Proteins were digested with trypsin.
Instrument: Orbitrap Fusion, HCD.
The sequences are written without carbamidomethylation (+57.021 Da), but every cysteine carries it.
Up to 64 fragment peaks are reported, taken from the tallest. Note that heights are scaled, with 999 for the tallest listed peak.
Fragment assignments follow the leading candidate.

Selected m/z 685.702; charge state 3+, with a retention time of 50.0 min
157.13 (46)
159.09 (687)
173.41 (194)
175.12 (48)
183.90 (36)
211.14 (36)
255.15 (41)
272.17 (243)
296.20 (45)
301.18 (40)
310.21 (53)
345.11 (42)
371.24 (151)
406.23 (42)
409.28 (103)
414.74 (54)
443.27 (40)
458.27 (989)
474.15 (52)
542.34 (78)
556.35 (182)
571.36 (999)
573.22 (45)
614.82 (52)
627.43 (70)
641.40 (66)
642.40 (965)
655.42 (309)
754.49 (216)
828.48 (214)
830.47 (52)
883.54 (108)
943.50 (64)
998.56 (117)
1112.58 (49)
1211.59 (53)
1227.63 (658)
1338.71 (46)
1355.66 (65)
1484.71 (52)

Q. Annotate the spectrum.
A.
| m/z | ion |
|---|---|
| 175.12 | y1 |
| 272.17 | y2 |
| 371.24 | y3 |
| 458.27 | y4 |
| 571.36 | y5 |
| 642.40 | y6 |
| 828.48 | y7 |
| 414.74 | y7^2 |
| 943.50 | y8 |
| 211.14 | b2 |
| 310.21 | b3 |
| 409.28 | b4 |
| 556.35 | b5 |
| 655.42 | b6 |
| 754.49 | b7 |
| 883.54 | b8 |
| 998.56 | b9 |
| 1112.58 | b10 |
| 1227.63 | b11 |
| 255.15 | y2-NH3 |
| 406.23 | y7-NH3^2 |
| 627.43 | a6 |
| 296.20 | int. PVV |
| 345.11 | int. DND |
| 443.27 | int. PVVF |
| 474.15 | int. EDND |
| 542.34 | int. PVVFV |
| 641.40 | int. PVVFVV |
| 159.09 | imm. W |

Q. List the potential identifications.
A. {"LPVVFVVEDNDWAISVPR": "99%"}

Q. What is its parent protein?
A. Acetoin:2,6-dichlorophenolindophenol oxidoreductase subunit alpha (acoA1, A0A0D8FWC0), residues 172 to 189.

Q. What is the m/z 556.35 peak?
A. Ion: b5. m/z: 556.35. Corresponds to the first 5 residues (LPVVF), charge 1+.

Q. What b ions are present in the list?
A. b2, b3, b4, b5, b6, b7, b8, b9, b10 and b11.